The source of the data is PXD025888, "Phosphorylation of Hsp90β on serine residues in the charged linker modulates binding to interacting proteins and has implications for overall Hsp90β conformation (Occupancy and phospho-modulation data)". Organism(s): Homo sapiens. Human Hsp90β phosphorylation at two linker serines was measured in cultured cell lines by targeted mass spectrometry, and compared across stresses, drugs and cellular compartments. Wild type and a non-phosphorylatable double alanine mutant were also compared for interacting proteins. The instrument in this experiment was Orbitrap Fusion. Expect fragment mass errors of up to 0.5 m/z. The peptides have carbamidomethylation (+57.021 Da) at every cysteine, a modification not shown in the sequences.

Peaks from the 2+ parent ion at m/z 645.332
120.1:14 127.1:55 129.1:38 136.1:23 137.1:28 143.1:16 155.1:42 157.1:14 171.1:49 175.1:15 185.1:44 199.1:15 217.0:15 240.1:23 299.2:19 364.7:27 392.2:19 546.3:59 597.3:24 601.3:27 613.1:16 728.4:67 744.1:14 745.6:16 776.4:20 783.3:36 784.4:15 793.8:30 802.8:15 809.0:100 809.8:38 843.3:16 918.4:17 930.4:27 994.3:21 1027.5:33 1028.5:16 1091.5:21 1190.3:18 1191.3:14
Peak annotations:
185.1 → y1 +R[Label:13C(6)15N(4)]
299.2 → y2 +N
597.3 → y5 +QAV
994.3 → y8 +SYM[Oxidation]
1091.5 → y9 +P
199.1 → b2 +VV
546.3 → b5 +PSY
171.1 → a2
136.1 → Y immonium
Shortlist:
  VVPSYM[Oxidation]QAVNR[Label:13C(6)15N(4)] [98%]
Molecular formula: C49[13C]6H90N12[15N]4O17S
From protein: Importin-4 (IPO4, Q8TEX9)
Neutral mass: 1288.649 Da
Stretches of unproven order: S4-Y5, Q7-V9